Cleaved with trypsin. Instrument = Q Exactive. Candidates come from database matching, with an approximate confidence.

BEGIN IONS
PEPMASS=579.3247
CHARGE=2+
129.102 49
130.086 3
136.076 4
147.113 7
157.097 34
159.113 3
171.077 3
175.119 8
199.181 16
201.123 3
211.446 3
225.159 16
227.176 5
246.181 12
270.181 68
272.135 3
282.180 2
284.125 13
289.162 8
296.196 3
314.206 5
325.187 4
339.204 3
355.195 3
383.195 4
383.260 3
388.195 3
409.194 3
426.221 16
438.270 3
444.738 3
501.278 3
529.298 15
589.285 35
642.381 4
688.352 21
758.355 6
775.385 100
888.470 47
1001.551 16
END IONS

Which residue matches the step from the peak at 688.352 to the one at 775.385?
gap=87.033; residue=serine (S); residue mass=87.032

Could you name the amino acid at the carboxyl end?
Residue: arginine (R).

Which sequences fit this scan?
1. GVLLSVYHNR	near certain

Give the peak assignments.
175.119 = y(1), 289.162 = y(2), 426.221 = y(3), 589.285 = y(4), 688.352 = y(5), 775.385 = y(6), 388.195 = y(6)^2, 888.470 = y(7), 444.738 = y(7)^2, 1001.551 = y(8), 501.278 = y(8)^2, 157.097 = b(2), 270.181 = b(3), 272.135 = y(2)-17, 409.194 = y(3)-17, 758.355 = y(6)-17, 129.102 = a(2), 199.181 = internal LL-28, 201.123 = internal LS, 227.176 = internal LL, 296.196 = internal LLS-18, 314.206 = internal LLS, 136.076 = immonium Y

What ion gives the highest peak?
m/z 775.385 = y(6); the last 6 residues (SVYHNR), charge 1+.